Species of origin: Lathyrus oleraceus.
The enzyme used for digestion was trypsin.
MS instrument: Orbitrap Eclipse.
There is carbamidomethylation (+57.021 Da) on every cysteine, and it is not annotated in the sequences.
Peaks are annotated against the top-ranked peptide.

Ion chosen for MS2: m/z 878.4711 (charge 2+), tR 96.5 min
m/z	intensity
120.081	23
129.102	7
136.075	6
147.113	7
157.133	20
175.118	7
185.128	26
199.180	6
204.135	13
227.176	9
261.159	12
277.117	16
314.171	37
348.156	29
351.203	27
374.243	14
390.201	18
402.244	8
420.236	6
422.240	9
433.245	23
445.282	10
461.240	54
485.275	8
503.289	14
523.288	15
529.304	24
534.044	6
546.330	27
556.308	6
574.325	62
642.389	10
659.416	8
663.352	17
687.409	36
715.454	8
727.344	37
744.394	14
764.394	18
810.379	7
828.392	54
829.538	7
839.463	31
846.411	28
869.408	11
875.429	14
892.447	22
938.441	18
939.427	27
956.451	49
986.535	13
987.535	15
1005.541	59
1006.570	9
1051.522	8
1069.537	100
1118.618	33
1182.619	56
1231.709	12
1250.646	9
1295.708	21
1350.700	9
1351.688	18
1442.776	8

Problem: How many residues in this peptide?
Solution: It has 16 residues.

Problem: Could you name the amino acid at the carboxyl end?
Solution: Lysine [K].

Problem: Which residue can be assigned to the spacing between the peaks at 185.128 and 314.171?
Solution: Observed difference: 129.043. Matching residue: glutamate (E). Residue mass: 129.043.

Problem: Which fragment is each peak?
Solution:
y1 +K	147.113
y2 +G	204.135
y3 +F	351.203
y4 +A	422.240
y5 +T	523.288
y7 +GM[+15.9949]	727.344
y8 +T	828.392
y9 +Q	956.451
y10 +L	1069.537
y11 +I	1182.619
y12 +L	1295.708
y13 +F	1442.776
b2 +LA	185.128
b3 +E	314.171
b4 +F	461.240
b5 +L	574.325
b6 +I	687.409
y1-H2O	129.102
y7-CH4SO	663.352
y8-CH4SO	764.394
y8-H2O	810.379
y9-H2O	938.441
y9-NH3	939.427
y10-CH4SO	1005.541
y10-H2O	1051.522
y11-CH4SO	1118.618
y12-CH4SO	1231.709
a2	157.133
a4	433.245
a5	546.330
a6	659.416
LI-CO internal	199.180
LI internal	227.176
FL internal	261.159
EF internal	277.117
AEF internal	348.156
FLI internal	374.243
EFL internal	390.201
EFLI internal	503.289
F immonium	120.081

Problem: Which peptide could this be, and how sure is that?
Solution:
  LAEFLILQTGM[+15.9949]TAFGK (very high, 99%)

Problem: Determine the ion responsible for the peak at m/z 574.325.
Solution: m/z 574.325 is labelled b5, which refers to the first 5 residues (LAEFL), charge 1+.

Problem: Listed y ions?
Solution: y1, y2, y3, y4, y5, y7, y8, y9, y10, y11, y12 and y13.

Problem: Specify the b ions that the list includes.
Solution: b2, b3, b4, b5 and b6.